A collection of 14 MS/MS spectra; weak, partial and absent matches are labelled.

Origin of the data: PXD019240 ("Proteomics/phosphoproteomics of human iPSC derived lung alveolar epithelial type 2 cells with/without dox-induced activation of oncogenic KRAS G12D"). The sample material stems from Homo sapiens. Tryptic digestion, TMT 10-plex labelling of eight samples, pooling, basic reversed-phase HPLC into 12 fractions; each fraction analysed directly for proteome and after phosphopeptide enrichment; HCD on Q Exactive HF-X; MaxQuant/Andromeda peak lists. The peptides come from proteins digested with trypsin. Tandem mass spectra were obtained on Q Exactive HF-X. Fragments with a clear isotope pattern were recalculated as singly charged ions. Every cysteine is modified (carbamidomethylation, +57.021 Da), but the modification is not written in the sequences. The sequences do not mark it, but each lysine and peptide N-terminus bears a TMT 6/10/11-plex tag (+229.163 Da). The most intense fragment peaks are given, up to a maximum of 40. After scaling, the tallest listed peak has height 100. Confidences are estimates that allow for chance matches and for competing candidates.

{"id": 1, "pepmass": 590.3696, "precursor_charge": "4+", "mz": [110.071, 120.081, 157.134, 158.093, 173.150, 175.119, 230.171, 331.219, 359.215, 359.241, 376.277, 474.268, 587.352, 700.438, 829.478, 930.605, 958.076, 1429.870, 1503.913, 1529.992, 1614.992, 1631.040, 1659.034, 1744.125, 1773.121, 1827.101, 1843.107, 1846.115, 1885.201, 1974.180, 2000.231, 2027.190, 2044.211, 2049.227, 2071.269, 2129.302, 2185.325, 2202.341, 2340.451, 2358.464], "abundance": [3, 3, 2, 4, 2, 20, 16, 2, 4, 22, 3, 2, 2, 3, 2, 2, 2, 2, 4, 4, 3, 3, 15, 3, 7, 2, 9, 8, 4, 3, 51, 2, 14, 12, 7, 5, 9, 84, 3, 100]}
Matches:
* ELTKLKEELIDAIR: 99%
Formula: C98[13C]12H191N22[15N]3O30
Matched intensity: 59%
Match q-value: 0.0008
Peak labels: 2358.464 -> p | 2000.231 -> b11 | 359.241 -> y3 | 175.119 -> y1 | 230.171 -> cleaved tag | 1659.034 -> b8 | 2071.269 -> b12 | 1529.992 -> b7 | 359.215 -> b1 | 1885.201 -> b10 | 158.093 -> y1-NH3 | 1631.040 -> a8 | 700.438 -> y6 | 930.605 -> b4 | 331.219 -> a1 | 587.352 -> y5 | 829.478 -> y7 | 474.268 -> y4

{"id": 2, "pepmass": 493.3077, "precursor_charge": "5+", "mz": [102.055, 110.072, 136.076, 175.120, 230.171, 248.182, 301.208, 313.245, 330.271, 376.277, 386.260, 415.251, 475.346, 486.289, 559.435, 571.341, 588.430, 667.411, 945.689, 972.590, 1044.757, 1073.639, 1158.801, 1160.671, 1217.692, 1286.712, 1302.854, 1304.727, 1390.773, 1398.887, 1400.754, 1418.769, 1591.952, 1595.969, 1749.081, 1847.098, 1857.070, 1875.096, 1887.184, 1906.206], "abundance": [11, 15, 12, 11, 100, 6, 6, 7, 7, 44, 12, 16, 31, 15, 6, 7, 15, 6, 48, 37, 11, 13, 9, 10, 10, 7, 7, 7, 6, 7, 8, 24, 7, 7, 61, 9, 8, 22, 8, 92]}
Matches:
* ANAEKTSGSNVKIVK: 99%
Formula: C97[13C]16H196N24[15N]4O31
Matched intensity: 64%
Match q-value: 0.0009
Peak labels: 230.171 -> cleaved tag | 945.689 -> y4 | 376.277 -> y1 | 972.590 -> b5 | 475.346 -> y2 | 1418.769 -> b10 | 1875.096 -> b12 | 415.251 -> b2 | 486.289 -> b3 | 588.430 -> y3 | 1073.639 -> b6 | 102.055 -> imm. E | 1044.757 -> y5 | 1217.692 -> b8 | 1160.671 -> b7 | 1847.098 -> a12 | 1158.801 -> y6 | 1400.754 -> b10-H2O | 1857.070 -> b12-H2O | 1286.712 -> b9-H2O | 1304.727 -> b9 | 1302.854 -> y8 | 1390.773 -> a10 | 301.208 -> b1

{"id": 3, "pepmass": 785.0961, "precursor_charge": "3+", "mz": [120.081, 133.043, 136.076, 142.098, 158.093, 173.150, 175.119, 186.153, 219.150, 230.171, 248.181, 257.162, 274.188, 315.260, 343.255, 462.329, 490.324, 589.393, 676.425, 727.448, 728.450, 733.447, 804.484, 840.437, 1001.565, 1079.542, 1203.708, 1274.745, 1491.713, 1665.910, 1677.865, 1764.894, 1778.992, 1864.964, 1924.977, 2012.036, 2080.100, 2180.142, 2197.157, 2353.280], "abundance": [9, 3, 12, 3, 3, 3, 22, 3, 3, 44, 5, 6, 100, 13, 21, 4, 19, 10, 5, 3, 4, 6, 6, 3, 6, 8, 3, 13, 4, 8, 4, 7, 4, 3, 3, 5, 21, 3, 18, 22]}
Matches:
* LFVSGACDASAKLWDVR: 99%
Formula: C100[13C]8H171N25[15N]2O29S
Matched intensity: 82%
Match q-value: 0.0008
Peak labels: 274.188 -> y2 | 230.171 -> cleaved tag | 2353.280 -> p | 175.119 -> y1 | 343.255 -> b1 | 2080.100 -> b15 | 490.324 -> b2 | 1274.745 -> y9 | 315.260 -> a1 | 589.393 -> b3 | 120.081 -> imm. F | 1079.542 -> b8 | 1665.910 -> b12 | 1764.894 -> y14 | 257.162 -> y2-NH3 | 733.447 -> b5 | 804.484 -> b6 | 676.425 -> b4 | 1677.865 -> y13 | 462.329 -> a2 | 1778.992 -> b13 | 133.043 -> imm. C(cam) | 158.093 -> y1-NH3 | 1203.708 -> y8

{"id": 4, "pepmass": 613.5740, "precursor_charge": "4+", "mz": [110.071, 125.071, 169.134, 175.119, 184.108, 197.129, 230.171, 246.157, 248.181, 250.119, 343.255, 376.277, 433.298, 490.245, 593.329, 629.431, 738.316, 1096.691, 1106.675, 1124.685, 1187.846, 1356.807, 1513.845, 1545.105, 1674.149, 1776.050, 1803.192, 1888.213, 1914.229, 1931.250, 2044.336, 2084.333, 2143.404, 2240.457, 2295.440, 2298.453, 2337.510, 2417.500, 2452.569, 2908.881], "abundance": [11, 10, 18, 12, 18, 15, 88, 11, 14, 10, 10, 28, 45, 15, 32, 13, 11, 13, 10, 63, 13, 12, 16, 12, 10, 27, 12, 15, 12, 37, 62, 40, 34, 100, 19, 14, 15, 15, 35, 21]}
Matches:
* IHTGEKPYECNACGK: 35%
* IHTGEKPYQCGECGK: 35%
* IHTGEKPYACNECGK: 20%
Peak labels, taking the likeliest candidate: 230.171 -> cleaved tag | 1124.685 -> b6 | 433.298 -> y2 | 593.329 -> y3 | 376.277 -> y1 | 1513.845 -> b9 | 1096.691 -> a6 | 110.071 -> imm. H | 343.255 -> b1 | 1106.675 -> b6-H2O

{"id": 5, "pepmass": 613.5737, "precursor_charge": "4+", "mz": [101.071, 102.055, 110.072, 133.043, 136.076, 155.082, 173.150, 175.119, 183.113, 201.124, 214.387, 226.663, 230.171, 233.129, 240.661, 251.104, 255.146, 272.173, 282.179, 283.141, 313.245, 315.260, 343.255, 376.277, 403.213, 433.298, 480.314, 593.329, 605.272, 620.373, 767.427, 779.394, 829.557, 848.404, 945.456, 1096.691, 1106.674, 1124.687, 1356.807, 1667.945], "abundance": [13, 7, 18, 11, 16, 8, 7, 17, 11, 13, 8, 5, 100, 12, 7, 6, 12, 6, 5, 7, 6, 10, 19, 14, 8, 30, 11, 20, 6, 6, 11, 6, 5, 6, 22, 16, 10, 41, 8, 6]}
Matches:
* IHTGEKPYQCGECGK: 95%
Formula: C97[13C]12H174N25[15N]3O31S2
Matched intensity: 67%
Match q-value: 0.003
Peak labels: 230.171 -> cleaved tag | 1124.687 -> b6 | 433.298 -> y2 | 593.329 -> y3 | 343.255 -> b1 | 110.072 -> imm. H | 136.076 -> imm. Y | 1096.691 -> a6 | 376.277 -> y1 | 101.071 -> imm. Q | 767.427 -> b5 | 133.043 -> imm. C(cam) | 480.314 -> b2 | 1106.674 -> b6-H2O | 315.260 -> a1 | 102.055 -> imm. E | 240.661 -> b2^2 | 620.373 -> b4-H2O | 779.394 -> y5 | 282.179 -> b3-H2O^2

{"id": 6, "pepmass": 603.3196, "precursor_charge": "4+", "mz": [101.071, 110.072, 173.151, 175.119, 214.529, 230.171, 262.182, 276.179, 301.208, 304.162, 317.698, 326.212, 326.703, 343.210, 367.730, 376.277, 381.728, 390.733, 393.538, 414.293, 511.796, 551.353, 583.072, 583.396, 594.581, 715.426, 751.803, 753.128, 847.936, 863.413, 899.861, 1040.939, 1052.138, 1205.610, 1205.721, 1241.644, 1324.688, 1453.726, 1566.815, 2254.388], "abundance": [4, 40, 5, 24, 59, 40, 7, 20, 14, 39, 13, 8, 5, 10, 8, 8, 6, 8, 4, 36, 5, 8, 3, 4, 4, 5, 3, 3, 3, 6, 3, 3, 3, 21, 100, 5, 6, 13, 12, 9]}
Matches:
* ALHTQLEM(ox)QAKEHDER: 99%
Formula: C96[13C]8H170N28[15N]2O33S
Matched intensity: 52%
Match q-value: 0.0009
Peak labels: 110.072 -> imm. H | 230.171 -> cleaved tag | 304.162 -> y2 | 414.293 -> b2 | 175.119 -> y1 | 276.179 -> b3^2 | 301.208 -> b1 | 317.698 -> b4-H2O^2 | 1453.726 -> y10-CH4SO | 1566.815 -> y11-CH4SO | 390.733 -> b5^2 | 551.353 -> b3 | 1324.688 -> y9-CH4SO | 381.728 -> b5-H2O^2 | 1241.644 -> y8 | 326.703 -> b4^2 | 511.796 -> b7^2 | 101.071 -> imm. Q

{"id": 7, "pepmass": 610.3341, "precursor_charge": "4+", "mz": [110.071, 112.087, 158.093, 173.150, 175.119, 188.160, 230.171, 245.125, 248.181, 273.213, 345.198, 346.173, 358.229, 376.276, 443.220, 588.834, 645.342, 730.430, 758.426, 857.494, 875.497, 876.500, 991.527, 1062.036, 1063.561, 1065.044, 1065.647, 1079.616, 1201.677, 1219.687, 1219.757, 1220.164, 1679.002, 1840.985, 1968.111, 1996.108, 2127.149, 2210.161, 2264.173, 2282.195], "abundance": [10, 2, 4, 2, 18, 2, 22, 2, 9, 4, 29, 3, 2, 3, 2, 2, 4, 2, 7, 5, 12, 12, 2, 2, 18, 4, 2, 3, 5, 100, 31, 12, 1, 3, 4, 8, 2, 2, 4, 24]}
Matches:
* YEKAEIKEMGEMHR: 90%
Formula: C98[13C]12H179N24[15N]3O30S2
Matched intensity: 20%
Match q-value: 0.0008
Peak labels: 230.171 -> cleaved tag | 175.119 -> y1 | 110.071 -> imm. H | 1996.108 -> b11 | 1968.111 -> a11 | 158.093 -> y1-NH3 | 1079.616 -> b5 | 2127.149 -> b12 | 112.087 -> imm. R-NH3 | 443.220 -> y3 | 1679.002 -> b8

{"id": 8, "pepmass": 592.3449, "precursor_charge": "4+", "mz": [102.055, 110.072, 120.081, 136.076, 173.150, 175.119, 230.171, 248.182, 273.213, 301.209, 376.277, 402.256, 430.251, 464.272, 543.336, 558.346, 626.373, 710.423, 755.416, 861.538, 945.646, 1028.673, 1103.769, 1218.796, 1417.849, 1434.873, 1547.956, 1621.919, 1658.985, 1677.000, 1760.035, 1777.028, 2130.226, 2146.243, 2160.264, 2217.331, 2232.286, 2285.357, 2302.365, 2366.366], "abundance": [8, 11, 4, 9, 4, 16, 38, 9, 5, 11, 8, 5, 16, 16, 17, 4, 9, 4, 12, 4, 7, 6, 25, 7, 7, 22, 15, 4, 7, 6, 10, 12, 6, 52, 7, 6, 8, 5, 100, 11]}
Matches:
* AELM(ox)EISEDKTKIR: 99%
Formula: C94[13C]12H183N22[15N]3O32S
Matched intensity: 46%
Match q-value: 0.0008
Peak labels: 230.171 -> cleaved tag | 1103.769 -> y5 | 1434.873 -> y8 | 543.336 -> b3 | 430.251 -> b2 | 175.119 -> y1 | 1547.956 -> y9 | 755.416 -> b5-CH4SO | 301.209 -> b1 | 2366.366 -> p | 1760.035 -> y11-CH4SO | 626.373 -> b4-CH4SO | 102.055 -> imm. E | 1218.796 -> y6 | 1417.849 -> y8-NH3 | 1658.985 -> y10-H2O | 1677.000 -> y10 | 402.256 -> a2 | 273.213 -> a1

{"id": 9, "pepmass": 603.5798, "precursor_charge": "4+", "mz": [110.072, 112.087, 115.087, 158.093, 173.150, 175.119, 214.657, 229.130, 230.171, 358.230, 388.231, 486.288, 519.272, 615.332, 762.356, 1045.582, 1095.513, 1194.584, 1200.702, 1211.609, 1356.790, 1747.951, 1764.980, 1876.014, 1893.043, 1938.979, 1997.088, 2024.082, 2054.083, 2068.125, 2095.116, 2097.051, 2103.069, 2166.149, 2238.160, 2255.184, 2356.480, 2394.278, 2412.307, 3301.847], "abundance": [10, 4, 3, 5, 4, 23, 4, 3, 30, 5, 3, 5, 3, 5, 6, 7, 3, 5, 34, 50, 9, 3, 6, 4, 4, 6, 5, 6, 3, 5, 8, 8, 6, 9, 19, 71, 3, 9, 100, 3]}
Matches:
* QQELKDVGHRDQMAAAR: 99%
Formula: C95[13C]8H173N31[15N]2O31S
Matched intensity: 49%
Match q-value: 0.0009
Peak labels: 1211.609 -> y11 | 1200.702 -> b6 | 230.171 -> cleaved tag | 175.119 -> y1 | 110.072 -> imm. H | 2166.149 -> b15 | 1356.790 -> b8 | 2095.116 -> b14 | 762.356 -> y7 | 2024.082 -> b13 | 1764.980 -> b11 | 486.288 -> b2 | 158.093 -> y1-NH3 | 1194.584 -> y11-NH3 | 358.230 -> b1 | 615.332 -> b3 | 1893.043 -> b12 | 112.087 -> imm. R-NH3 | 1876.014 -> b12-NH3 | 2054.083 -> y16 | 229.130 -> y2-NH3 | 388.231 -> y4 | 1095.513 -> y10-NH3 | 519.272 -> y5 | 1747.951 -> b11-NH3

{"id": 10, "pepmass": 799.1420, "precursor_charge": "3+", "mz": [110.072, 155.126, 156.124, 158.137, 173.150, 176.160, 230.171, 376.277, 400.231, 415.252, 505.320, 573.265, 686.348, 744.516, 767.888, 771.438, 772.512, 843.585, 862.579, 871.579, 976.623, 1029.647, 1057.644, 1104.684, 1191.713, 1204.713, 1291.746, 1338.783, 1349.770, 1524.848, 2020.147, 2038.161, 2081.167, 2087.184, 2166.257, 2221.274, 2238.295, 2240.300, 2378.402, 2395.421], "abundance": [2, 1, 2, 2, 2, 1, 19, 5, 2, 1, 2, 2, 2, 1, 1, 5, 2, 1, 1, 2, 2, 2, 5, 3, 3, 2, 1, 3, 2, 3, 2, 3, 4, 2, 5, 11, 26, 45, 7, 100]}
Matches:
* GQKVGEFSGANKEK: 90%
Formula: C95[13C]16H183N23[15N]4O30
Matched intensity: 56%
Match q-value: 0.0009
Peak labels: 2395.421 -> p | 230.171 -> cleaved tag | 1057.644 -> b6 | 376.277 -> y1 | 1524.848 -> y10 | 1338.783 -> y8 | 1104.684 -> y6 | 1191.713 -> y7 | 2020.147 -> b13 | 976.623 -> y4 | 871.579 -> b4 | 1204.713 -> b7 | 505.320 -> y2 | 1029.647 -> y5-H2O | 772.512 -> b3 | 1291.746 -> b8 | 415.252 -> b2 | 744.516 -> a3 | 862.579 -> y3 | 843.585 -> a4

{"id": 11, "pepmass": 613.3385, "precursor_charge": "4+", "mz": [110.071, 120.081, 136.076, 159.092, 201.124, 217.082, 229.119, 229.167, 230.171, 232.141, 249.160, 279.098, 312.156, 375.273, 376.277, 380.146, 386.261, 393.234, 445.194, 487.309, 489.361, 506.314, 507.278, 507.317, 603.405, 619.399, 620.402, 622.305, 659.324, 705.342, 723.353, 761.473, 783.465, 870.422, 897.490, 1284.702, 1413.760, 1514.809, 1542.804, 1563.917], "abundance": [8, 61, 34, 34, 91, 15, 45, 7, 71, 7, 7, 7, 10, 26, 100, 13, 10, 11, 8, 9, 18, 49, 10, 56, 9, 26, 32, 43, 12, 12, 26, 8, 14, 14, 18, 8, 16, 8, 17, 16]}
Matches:
* YNDTFWKEFGTNIK: 99%
Formula: C107[13C]12H175N22[15N]3O30
Matched intensity: 52%
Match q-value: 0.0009
Peak labels: 376.277 -> y1 | 230.171 -> cleaved tag | 120.081 -> imm. F | 622.305 -> b3 | 136.076 -> imm. Y | 159.092 -> imm. W | 723.353 -> b4 | 489.361 -> y2 | 1542.804 -> b8 | 1413.760 -> b7 | 217.082 -> internal-DT | 870.422 -> b5 | 705.342 -> b4-H2O | 393.234 -> b1 | 507.278 -> b2 | 603.405 -> y3 | 487.309 -> internal-KE | 761.473 -> y5 | 1514.809 -> a8

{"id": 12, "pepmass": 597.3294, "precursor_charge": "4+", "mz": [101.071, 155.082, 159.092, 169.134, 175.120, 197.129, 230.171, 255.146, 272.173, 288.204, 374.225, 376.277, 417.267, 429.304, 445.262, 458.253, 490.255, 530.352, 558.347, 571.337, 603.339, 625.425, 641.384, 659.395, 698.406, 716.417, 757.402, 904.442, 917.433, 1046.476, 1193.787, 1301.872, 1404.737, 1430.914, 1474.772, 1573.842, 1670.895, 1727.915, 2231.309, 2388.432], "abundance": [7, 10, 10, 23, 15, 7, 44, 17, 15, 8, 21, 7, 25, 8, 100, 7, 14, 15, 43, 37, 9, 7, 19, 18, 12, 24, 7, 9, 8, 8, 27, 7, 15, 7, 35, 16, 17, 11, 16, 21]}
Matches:
* GSAITGPVAKECADLWPR: 99%
Formula: C100[13C]8H174N26[15N]2O30S
Matched intensity: 80%
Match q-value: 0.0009
Peak labels: 445.262 -> b3 | 230.171 -> cleaved tag | 558.347 -> b4 | 571.337 -> y4 | 1474.772 -> y10 | 417.267 -> a3 | 716.417 -> b6 | 169.134 -> internal-PV-CO | 374.225 -> b2 | 641.384 -> b5-H2O | 659.395 -> b5 | 255.146 -> y2-NH3 | 1670.895 -> y12 | 1573.842 -> y11 | 175.120 -> y1 | 272.173 -> y2 | 530.352 -> a4 | 698.406 -> b6-H2O | 1727.915 -> y13 | 159.092 -> imm. W | 155.082 -> internal-GP | 429.304 -> internal-AK | 917.433 -> y7 | 1046.476 -> y8 | 458.253 -> y3 | 197.129 -> internal-PV | 757.402 -> y6 | 625.425 -> internal-PVAK

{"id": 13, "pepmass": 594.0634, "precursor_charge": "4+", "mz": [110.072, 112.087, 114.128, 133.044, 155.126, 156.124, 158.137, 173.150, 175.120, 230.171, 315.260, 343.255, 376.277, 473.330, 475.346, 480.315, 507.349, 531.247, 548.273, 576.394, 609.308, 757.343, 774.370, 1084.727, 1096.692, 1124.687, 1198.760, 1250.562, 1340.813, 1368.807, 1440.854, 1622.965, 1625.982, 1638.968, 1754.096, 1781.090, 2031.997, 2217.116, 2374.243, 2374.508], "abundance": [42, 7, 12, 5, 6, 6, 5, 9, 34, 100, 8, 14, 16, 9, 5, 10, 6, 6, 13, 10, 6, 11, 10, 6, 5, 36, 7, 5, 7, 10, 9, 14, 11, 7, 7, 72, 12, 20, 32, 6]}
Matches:
* IHTGEKPFACPECGRR: 90%
Formula: C96[13C]8H167N29[15N]2O28S2
Matched intensity: 52%
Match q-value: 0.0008
Peak labels: 230.171 -> cleaved tag | 110.072 -> imm. H | 1124.687 -> b6 | 175.120 -> y1 | 343.255 -> b1 | 548.273 -> y4 | 757.343 -> y6-NH3 | 774.370 -> y6 | 480.315 -> b2 | 1368.807 -> b8 | 315.260 -> a1 | 1340.813 -> a8 | 112.087 -> imm. R-NH3 | 531.247 -> y4-NH3 | 1096.692 -> a6 | 133.044 -> imm. C(cam)

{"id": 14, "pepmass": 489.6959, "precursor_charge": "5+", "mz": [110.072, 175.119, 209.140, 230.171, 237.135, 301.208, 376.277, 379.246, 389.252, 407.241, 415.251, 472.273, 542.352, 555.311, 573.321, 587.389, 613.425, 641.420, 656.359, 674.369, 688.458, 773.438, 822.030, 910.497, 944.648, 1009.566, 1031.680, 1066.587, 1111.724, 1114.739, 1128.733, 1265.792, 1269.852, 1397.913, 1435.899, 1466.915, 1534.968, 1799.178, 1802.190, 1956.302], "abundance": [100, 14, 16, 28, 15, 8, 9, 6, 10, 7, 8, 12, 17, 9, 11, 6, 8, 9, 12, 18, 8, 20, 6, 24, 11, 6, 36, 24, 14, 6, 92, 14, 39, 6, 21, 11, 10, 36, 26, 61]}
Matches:
* ANGTTVHVGIHPSKVVITR: 99%
Formula: C103[13C]8H188N30[15N]2O29
Matched intensity: 70%
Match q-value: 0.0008
Peak labels: 110.072 -> imm. H | 1128.733 -> y8 | 1031.680 -> y7 | 230.171 -> cleaved tag | 910.497 -> b7 | 1066.587 -> b9 | 1435.899 -> y11 | 773.438 -> b6 | 674.369 -> b5 | 542.352 -> internal-PSK | 209.140 -> internal-VH-CO | 237.135 -> internal-VH | 175.119 -> y1 | 1265.792 -> y9 | 656.359 -> b5-H2O | 472.273 -> b3 | 573.321 -> b4 | 944.648 -> y6 | 1534.968 -> y12 | 389.252 -> y3 | 641.420 -> internal-PSKV | 555.311 -> b4-H2O | 415.251 -> b2 | 301.208 -> b1 | 407.241 -> internal-HVGI | 587.389 -> y5 | 1009.566 -> b8